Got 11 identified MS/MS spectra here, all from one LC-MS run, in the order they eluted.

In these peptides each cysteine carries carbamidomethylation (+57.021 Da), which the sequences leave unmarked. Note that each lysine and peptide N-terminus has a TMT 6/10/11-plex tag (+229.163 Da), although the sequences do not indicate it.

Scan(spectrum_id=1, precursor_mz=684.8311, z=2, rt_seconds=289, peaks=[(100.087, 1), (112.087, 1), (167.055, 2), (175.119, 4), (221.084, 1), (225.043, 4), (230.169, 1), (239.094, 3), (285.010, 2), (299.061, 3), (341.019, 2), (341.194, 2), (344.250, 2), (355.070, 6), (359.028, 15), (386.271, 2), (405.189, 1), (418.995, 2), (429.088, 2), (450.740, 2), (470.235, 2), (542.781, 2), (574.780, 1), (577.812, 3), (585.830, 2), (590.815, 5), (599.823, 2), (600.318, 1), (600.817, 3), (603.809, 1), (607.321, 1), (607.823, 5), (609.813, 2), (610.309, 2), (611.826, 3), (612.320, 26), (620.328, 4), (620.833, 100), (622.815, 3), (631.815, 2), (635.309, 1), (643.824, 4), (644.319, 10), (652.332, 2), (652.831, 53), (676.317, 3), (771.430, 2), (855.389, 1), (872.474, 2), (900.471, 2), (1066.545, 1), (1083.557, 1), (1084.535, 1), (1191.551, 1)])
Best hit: RQQEEM[+15.9949]M[+15.9949]R - probable
Bond coverage: 4 of 7
Peak assignments:
m/z 652.831: prec-CH4SO²⁺
m/z 175.119: y1
m/z 676.317: prec-NH3²⁺
m/z 900.471: b5
m/z 386.271: b1
m/z 771.430: b4
m/z 872.474: a5
m/z 450.740: b5²⁺
m/z 230.169: cleaved tag
m/z 112.087: imm R-NH3
m/z 405.189: y3-CH4SO

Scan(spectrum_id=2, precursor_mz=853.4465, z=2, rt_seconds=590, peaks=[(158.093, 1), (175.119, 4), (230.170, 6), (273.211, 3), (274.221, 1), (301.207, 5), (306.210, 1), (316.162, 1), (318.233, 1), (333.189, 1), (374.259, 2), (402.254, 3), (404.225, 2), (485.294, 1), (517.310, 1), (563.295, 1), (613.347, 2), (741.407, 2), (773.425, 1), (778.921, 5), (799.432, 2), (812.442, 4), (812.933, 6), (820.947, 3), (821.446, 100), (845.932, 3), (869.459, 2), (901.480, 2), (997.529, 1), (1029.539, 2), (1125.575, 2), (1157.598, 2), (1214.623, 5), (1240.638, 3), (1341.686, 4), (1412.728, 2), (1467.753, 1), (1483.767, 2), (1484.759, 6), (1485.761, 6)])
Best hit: ATM[+15.9949]QQQQQLASAR - probable
Bond coverage: 10 of 12
Protein match: Chromatin target of PRMT1 (CHTOP, A0A8V1AKF9)
Species: Gallus gallus
Peak assignments:
m/z 821.446: prec-CH4SO²⁺
m/z 230.170: cleaved tag
m/z 301.207: b1
m/z 1341.686: y12-CH4SO
m/z 175.119: y1
m/z 402.254: b2
m/z 1240.638: y11-CH4SO
m/z 273.211: a1
m/z 1157.598: y10
m/z 374.259: a2
m/z 613.347: b4-CH4SO
m/z 901.480: y8
m/z 741.407: b5-CH4SO
m/z 404.225: y4
m/z 1029.539: y9
m/z 485.294: b3-CH4SO
m/z 517.310: y5
m/z 333.189: y3
m/z 997.529: b7-CH4SO
m/z 773.425: y7
m/z 158.093: y1-NH3
m/z 316.162: y3-NH3

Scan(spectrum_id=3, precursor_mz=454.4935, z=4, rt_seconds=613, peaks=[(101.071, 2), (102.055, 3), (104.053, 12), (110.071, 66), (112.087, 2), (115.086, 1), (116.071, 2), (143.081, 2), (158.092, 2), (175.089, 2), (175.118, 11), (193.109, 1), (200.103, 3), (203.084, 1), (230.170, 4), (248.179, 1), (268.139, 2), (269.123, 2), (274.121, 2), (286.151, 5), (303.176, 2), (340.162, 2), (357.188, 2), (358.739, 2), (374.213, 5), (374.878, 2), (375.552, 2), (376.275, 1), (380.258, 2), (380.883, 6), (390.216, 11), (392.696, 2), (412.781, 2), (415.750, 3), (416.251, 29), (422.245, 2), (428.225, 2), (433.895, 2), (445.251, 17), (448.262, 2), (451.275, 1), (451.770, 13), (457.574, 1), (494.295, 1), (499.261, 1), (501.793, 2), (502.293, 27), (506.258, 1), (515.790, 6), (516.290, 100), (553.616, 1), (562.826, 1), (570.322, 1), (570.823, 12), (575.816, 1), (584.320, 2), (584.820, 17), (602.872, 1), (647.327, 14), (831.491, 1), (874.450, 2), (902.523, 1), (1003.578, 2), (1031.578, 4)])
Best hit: KEDAEHMAAAQR - confident
Bond coverage: 10 of 11
Protein match: ARF guanine nucleotide exchange factor 2 (ARFGEF2, A0A8V0ZYW9)
Species: Gallus gallus
Peak assignments:
m/z 516.290: y5
m/z 110.071: imm H
m/z 416.251: b3²⁺
m/z 584.820: b6²⁺
m/z 445.251: y4
m/z 647.327: y6
m/z 451.770: b4²⁺
m/z 104.053: imm M
m/z 390.216: b6³⁺
m/z 175.118: y1
m/z 374.213: y3
m/z 286.151: y2-NH3
m/z 1031.578: b5
m/z 230.170: cleaved tag
m/z 200.103: internal AQ
m/z 102.055: imm E
m/z 158.092: y1-NH3
m/z 428.225: y4-NH3
m/z 358.739: b2²⁺
m/z 101.071: imm Q
m/z 175.089: internal MA-CO
m/z 357.188: y3-NH3
m/z 112.087: imm R-NH3
m/z 143.081: internal AA
m/z 392.696: y7²⁺
m/z 1003.578: a5
m/z 274.121: internal MAA
m/z 303.176: y2
m/z 433.895: b7³⁺
m/z 115.086: internal AA-CO
m/z 575.816: b6-H2O²⁺
m/z 203.084: internal MA
m/z 831.491: b3
m/z 457.574: b8³⁺
m/z 499.261: y5-NH3

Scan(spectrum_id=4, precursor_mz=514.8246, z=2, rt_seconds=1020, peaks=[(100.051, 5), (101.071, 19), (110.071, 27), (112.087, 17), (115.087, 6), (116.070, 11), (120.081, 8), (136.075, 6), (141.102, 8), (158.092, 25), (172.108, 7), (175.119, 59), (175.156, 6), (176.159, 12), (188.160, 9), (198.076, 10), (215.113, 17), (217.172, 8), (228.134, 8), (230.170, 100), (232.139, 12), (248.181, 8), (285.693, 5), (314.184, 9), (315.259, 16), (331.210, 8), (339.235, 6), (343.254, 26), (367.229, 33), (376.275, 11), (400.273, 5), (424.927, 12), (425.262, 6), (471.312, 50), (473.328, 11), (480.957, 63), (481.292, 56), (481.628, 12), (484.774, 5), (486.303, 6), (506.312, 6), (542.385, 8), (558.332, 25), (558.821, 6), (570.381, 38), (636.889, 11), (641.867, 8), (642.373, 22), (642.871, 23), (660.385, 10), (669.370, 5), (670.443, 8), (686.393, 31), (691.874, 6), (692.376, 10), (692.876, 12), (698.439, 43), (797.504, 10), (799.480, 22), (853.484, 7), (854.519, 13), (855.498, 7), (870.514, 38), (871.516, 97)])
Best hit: LQVQVGR - confident
Bond coverage: 6 of 6
Protein match: Serpin family G member 1 (SERPING1, A0A8V1A5Q4)
Species: Gallus gallus
Peak assignments:
m/z 230.170: cleaved tag
m/z 175.119: y1
m/z 471.312: b2
m/z 698.439: b4
m/z 570.381: b3
m/z 686.393: y6
m/z 343.254: b1
m/z 558.332: y5
m/z 158.092: y1-NH3
m/z 101.071: imm Q
m/z 215.113: y2-NH3
m/z 112.087: imm R-NH3
m/z 315.259: a1
m/z 232.139: y2
m/z 797.504: b5
m/z 314.184: y3-NH3
m/z 542.385: a3
m/z 331.210: y3
m/z 670.443: a4
m/z 506.312: prec-NH3²⁺
m/z 669.370: y6-NH3

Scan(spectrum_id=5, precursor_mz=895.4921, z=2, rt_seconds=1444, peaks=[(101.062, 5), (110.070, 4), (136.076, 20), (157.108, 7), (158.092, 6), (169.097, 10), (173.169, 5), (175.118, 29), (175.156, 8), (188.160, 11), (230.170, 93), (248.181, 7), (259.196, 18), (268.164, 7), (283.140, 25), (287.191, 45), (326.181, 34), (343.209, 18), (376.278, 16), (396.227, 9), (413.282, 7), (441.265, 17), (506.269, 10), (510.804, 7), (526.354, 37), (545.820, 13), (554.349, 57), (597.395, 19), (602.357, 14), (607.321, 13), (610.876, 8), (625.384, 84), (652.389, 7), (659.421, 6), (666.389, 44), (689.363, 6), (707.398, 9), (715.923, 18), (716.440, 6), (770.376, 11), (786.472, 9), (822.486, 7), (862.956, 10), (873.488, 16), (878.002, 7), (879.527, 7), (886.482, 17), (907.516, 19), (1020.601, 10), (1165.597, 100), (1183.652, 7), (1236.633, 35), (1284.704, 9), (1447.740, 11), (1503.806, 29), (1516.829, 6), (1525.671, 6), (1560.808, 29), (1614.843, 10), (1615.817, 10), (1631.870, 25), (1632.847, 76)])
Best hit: GPGLAPGQLYTYPAR - confident
Bond coverage: 10 of 14
Protein match: Zinc finger protein DPF3 (DPF3, P58270)
Species: Gallus gallus
Peak assignments:
m/z 1165.597: y10
m/z 230.170: cleaved tag
m/z 625.384: b5
m/z 554.349: b4
m/z 287.191: b1
m/z 526.354: a4
m/z 1236.633: y11
m/z 326.181: y3-NH3
m/z 175.118: y1
m/z 1503.806: y14
m/z 283.140: internal PGQ
m/z 136.076: imm Y
m/z 907.516: b8
m/z 597.395: a5
m/z 259.196: a1
m/z 343.209: y3
m/z 441.265: b3
m/z 886.482: prec-H2O²⁺
m/z 607.321: y5
m/z 770.376: y6
m/z 1020.601: b9
m/z 506.269: y4
m/z 169.097: internal AP
m/z 1284.704: b11
m/z 157.108: y1-H2O
m/z 268.164: internal PGL
m/z 1183.652: b10
m/z 879.527: a8
m/z 158.092: y1-NH3

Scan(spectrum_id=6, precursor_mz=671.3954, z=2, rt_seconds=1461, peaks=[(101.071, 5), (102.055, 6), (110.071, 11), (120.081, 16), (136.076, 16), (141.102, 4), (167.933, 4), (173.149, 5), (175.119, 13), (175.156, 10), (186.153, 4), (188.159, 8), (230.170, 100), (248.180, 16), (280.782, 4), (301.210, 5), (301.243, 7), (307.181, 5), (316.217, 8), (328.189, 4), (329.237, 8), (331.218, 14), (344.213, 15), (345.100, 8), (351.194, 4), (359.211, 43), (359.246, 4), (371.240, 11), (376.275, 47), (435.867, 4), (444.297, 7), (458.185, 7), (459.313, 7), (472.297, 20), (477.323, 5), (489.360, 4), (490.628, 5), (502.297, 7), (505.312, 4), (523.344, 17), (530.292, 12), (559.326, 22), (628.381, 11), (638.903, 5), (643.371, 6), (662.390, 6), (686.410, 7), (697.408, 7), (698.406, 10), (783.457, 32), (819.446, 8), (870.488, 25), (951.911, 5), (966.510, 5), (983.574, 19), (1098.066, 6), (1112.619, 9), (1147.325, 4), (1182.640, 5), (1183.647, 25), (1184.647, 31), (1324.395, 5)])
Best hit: EISPYFK - confident
Bond coverage: 6 of 6
Protein match: Alpha-1-syntrophin (SNTA1, A0A8V0ZGJ3)
Species: Gallus gallus
Peak assignments:
m/z 230.170: cleaved tag
m/z 376.275: y1
m/z 359.211: b1
m/z 783.457: y4
m/z 870.488: y5
m/z 559.326: b3
m/z 472.297: b2
m/z 983.574: y6
m/z 523.344: y2
m/z 136.076: imm Y
m/z 120.081: imm F
m/z 331.218: a1
m/z 819.446: b5
m/z 686.410: y3
m/z 444.297: a2
m/z 662.390: prec-H2O²⁺
m/z 102.055: imm E
m/z 966.510: b6
m/z 359.246: y1-NH3

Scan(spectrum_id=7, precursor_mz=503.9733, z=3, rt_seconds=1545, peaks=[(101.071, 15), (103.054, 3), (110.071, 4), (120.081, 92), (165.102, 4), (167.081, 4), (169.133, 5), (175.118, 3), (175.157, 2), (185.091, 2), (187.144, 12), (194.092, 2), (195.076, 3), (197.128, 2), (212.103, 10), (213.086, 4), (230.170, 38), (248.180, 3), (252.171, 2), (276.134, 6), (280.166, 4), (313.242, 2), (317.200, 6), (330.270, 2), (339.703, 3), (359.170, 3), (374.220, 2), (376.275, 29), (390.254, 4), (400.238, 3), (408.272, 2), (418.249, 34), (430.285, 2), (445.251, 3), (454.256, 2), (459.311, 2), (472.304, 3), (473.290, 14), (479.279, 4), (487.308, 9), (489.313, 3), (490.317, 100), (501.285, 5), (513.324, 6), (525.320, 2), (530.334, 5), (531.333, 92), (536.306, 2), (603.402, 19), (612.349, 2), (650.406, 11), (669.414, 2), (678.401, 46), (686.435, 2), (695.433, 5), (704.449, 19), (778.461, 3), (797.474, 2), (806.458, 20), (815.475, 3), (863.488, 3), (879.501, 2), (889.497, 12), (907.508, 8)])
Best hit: STLFQTINK - confident
Bond coverage: 8 of 8
Peak assignments:
m/z 490.317: y2
m/z 120.081: imm F
m/z 531.333: b3
m/z 678.401: b4
m/z 230.170: cleaved tag
m/z 418.249: b2
m/z 376.275: y1
m/z 806.458: b5
m/z 704.449: y4
m/z 603.402: y3
m/z 101.071: imm Q
m/z 473.290: y2-NH3
m/z 889.497: b6-H2O
m/z 650.406: a4
m/z 907.508: b6
m/z 276.134: internal FQ
m/z 317.200: b1
m/z 513.324: b3-H2O
m/z 390.254: a2
m/z 400.238: b2-H2O
m/z 778.461: a5
m/z 472.304: y2-H2O
m/z 815.475: y5-NH3
m/z 686.435: y4-H2O

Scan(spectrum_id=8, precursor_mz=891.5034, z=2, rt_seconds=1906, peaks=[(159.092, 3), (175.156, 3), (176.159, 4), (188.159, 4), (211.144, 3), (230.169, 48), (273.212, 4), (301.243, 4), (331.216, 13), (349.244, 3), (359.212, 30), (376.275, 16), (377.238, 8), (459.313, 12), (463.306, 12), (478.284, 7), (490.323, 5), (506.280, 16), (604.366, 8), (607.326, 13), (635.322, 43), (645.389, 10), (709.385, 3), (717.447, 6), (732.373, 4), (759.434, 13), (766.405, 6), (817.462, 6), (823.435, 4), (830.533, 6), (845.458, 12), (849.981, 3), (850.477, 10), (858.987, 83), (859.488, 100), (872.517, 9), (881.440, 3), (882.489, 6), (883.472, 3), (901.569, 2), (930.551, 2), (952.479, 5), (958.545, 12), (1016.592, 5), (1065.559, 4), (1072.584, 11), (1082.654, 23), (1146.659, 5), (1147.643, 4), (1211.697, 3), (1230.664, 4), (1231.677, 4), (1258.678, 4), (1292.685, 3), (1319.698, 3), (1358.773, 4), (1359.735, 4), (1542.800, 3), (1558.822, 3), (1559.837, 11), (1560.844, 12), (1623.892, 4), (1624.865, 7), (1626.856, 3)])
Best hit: FINLLADTSDSK - probable
Bond coverage: 9 of 11
Protein match: Integrator complex subunit 1 (INTS1, A0A8V0Z496)
Species: Gallus gallus
Peak assignments:
m/z 230.169: cleaved tag
m/z 376.275: y1
m/z 463.306: y2
m/z 377.238: b1
m/z 604.366: b3
m/z 882.489: prec-H2O²⁺
m/z 717.447: b4
m/z 830.533: b5
m/z 766.405: y5
m/z 952.479: y7
m/z 490.323: b2
m/z 1016.592: b7
m/z 1065.559: y8
m/z 349.244: a1
m/z 1292.685: y10
m/z 1319.698: b10
m/z 881.440: y6
m/z 901.569: b6
Another precursor seems to contribute: EFEPLLNWM[+15.9949]K [z=2] - b2 506.280, b3 635.322, y3 709.385, b4 732.373, y4 823.435, b5 845.458, b6 958.545, b7 1072.584

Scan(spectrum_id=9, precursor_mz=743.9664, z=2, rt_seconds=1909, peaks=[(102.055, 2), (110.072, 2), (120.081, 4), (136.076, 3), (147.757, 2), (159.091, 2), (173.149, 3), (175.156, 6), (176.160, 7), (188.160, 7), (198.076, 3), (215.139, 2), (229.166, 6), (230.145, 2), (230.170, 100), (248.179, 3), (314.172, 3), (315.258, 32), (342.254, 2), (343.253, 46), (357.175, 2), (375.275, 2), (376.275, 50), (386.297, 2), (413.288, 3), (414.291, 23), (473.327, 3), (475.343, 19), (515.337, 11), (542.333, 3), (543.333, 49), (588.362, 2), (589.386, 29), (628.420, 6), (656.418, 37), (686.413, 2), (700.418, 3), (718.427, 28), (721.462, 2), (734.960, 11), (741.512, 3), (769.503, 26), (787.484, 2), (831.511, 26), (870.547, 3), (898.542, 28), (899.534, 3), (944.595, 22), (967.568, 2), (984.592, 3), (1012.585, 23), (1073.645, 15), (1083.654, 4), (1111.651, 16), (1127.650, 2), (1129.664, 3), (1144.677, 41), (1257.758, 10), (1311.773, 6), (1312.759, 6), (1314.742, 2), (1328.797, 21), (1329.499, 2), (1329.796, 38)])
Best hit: IAELLENVK - confident
Bond coverage: 8 of 8
Protein match: Ubiquitin carboxyl-terminal hydrolase 10 (USP10, Q5ZJN4)
Species: Gallus gallus
Peak assignments:
m/z 230.170: cleaved tag
m/z 376.275: y1
m/z 543.333: b3
m/z 343.253: b1
m/z 1144.677: y8
m/z 656.418: b4
m/z 315.258: a1
m/z 589.386: y3
m/z 718.427: y4
m/z 898.542: b6
m/z 769.503: b5
m/z 831.511: y5
m/z 414.291: b2
m/z 1012.585: b7
m/z 944.595: y6
m/z 475.343: y2
m/z 1111.651: b8
m/z 1073.645: y7
m/z 734.960: prec-H2O²⁺
m/z 515.337: a3
m/z 628.420: a4
m/z 1083.654: a8
m/z 314.172: internal AEL
m/z 700.418: y4-H2O
m/z 870.547: a6
m/z 984.592: a7
m/z 357.175: internal LEN
m/z 1127.650: y8-NH3
m/z 386.297: a2
m/z 102.055: imm E

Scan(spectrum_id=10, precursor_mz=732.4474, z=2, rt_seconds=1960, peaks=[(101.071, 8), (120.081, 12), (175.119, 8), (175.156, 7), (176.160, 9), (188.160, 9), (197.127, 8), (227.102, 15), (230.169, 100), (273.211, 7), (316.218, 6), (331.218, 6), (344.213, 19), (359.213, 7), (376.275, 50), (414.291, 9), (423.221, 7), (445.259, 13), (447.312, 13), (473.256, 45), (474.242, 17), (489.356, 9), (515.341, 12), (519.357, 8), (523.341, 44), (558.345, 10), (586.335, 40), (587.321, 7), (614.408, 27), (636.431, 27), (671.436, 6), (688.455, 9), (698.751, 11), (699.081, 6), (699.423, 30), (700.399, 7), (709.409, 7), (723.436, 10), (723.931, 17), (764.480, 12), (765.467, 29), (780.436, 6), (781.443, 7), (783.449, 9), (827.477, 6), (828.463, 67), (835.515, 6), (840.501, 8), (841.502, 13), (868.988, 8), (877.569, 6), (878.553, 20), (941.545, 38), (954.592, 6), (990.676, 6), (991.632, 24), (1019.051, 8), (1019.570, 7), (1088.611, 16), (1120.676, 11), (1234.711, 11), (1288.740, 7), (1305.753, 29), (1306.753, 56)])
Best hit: NELLEIFK - confident
Bond coverage: 7 of 7
Protein match: Large subunit GTPase 1 homolog (LSG1, Q5ZJD3)
Species: Gallus gallus
Peak assignments:
m/z 230.169: cleaved tag
m/z 828.463: b5
m/z 376.275: y1
m/z 473.256: b2
m/z 523.341: y2
m/z 586.335: b3
m/z 941.545: b6
m/z 699.423: b4
m/z 765.467: y4
m/z 636.431: y3
m/z 991.632: y6
m/z 878.553: y5
m/z 344.213: b1
m/z 723.931: prec-NH3²⁺
m/z 1088.611: b7
m/z 445.259: a2
m/z 120.081: imm F
m/z 1120.676: y7
m/z 558.345: a3
m/z 723.436: prec-H2O²⁺
m/z 316.218: a1

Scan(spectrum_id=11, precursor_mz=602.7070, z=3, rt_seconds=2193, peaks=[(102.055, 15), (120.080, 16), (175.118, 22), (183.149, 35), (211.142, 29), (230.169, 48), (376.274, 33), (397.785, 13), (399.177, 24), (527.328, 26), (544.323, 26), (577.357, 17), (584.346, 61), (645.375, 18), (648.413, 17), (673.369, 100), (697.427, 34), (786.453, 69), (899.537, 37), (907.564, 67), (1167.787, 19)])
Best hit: GVASELLPLIGPALAR - confident
Bond coverage: 8 of 15
Protein match: Importin 4 (IPO4, A0A8V0XBM8)
Species: Gallus gallus
Peak assignments:
m/z 673.369: b5
m/z 786.453: b6
m/z 907.564: y9
m/z 584.346: y6
m/z 230.169: cleaved tag
m/z 899.537: b7
m/z 183.149: internal LP-CO
m/z 697.427: y7
m/z 211.142: internal LP
m/z 544.323: b4
m/z 527.328: y5
m/z 175.118: y1
m/z 645.375: a5
m/z 102.055: imm E

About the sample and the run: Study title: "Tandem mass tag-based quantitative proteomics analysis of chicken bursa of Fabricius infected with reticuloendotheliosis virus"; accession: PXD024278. Sample source (organism): Gallus gallus. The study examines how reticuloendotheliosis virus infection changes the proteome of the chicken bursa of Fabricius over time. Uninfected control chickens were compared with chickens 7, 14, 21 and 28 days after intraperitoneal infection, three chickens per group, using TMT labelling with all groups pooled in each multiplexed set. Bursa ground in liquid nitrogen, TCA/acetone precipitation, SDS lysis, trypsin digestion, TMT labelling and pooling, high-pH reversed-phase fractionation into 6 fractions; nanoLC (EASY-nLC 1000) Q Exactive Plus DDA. Conditions of this sample: strain: specific-pathogen-free chicken; material: bursa of Fabricius; fraction: 5. Proteins were subjected to digestion with trypsin. These are HCD spectra acquired on Q Exactive Plus.